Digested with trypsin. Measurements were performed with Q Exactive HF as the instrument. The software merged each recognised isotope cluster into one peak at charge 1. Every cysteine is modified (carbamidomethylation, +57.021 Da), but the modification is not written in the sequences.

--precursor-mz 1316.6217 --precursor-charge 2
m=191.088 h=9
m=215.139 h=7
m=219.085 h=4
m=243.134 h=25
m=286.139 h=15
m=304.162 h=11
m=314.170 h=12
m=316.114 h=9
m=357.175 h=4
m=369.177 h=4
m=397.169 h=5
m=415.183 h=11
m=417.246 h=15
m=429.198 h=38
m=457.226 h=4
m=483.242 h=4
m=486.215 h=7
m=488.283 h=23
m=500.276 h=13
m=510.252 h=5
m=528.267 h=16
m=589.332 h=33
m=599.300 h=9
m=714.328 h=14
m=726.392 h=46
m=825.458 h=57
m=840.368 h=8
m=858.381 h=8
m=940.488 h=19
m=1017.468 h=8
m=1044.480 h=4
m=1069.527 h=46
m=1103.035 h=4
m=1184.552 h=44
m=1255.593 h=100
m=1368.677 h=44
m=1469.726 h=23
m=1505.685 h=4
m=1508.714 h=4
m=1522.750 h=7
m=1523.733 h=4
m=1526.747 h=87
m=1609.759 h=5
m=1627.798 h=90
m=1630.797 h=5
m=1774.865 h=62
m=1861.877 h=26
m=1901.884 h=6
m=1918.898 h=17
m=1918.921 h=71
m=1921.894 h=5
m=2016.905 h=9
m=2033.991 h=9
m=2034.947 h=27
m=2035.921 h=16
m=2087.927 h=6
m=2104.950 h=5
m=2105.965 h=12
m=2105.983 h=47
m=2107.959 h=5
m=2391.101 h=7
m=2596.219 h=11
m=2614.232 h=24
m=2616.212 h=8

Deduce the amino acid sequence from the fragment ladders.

A precursor at m/z 1316.6217 with charge 2+ means a neutral mass of 2631.229 Da.

The y ions, taken from the C-terminus, build up from water plus a proton (19.018):
y2 304.162: +285.144 = a gap that fits E + R, or V + W (order open)
y3 417.246: +113.084 = L/I
y4 488.283: +71.037 = A
y5 589.332: +101.049 = T
y6 726.392: +137.060 = H
y7 825.458: +99.066 = V
y8 940.488: +115.030 = D
y9 1069.527: +129.039 = E
y10 1184.552: +115.025 = D
y11 1255.593: +71.041 = A
y12 1368.677: +113.084 = L/I
y13 1469.726: +101.049 = T
y14 1526.747: +57.021 = G
y15 1627.798: +101.051 = T
y16 1774.865: +147.067 = F
y17 1861.877: +87.012 = S
y? 2104.950: +243.073 = a gap that fits D + Q, or E + N (order open)
Between the last y ion and the whole peptide (MH+): 527.29 = residues not identified by this step

Stepping through the b ions from the N-terminus, beginning from a proton (1.007):
b2 243.134: +242.127 = a gap that fits E + L/I, or K + N (order open)
b3 314.170: +71.036 = A
b4 429.198: +115.028 = D
b5 528.267: +99.069 = V
b6 599.300: +71.033 = A
b7 714.328: +115.028 = D
b9 858.381: +144.053 = a gap that fits G + S (order open)

Between the cleavages of b 714.328 and y 1861.877, by the precursor mass: 57.04 = G

These steps get as far as {242.127}ADVADGSFTGTLADEDVHTAL{285.144}, leaving the gaps open. Any L could be I.

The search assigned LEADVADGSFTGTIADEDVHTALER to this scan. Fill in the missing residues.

- LE: calculated 242.127, observed 242.127
- ER: calculated 285.144, observed 285.144
Total: 2631.230 Da calculated, 2631.229 Da from the precursor.

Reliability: 99%
Labelled peaks: 304.16 [y2] | 417.25 [y3] | 488.28 [y4] | 589.33 [y5] | 726.39 [y6] | 825.46 [y7] | 940.49 [y8] | 1069.53 [y9] | 1184.55 [y10] | 1255.59 [y11] | 1368.68 [y12] | 1469.73 [y13] | 1526.75 [y14] | 1627.80 [y15] | 1774.87 [y16] | 1861.88 [y17] | 1918.92 [y18] | 1017.47 [y19^2] | 2104.95 [y20] | 243.13 [b2] | 314.17 [b3] | 429.20 [b4] | 528.27 [b5] | 599.30 [b6] | 714.33 [b7] | 858.38 [b9] | 1508.71 [y14-H2O] | 1901.88 [y18-NH3] | 2016.91 [y19-NH3] | 2087.93 [y20-NH3] | 1044.48 [y20-NH3^2] | 510.25 [b5-H2O] | 840.37 [b9-H2O] | 215.14 [a2] | 286.14 [ADV internal] | 316.11 [EAD internal] | 357.18 [ADVA internal] | 415.18 [EADV internal] | 2105.97 [y20 13C]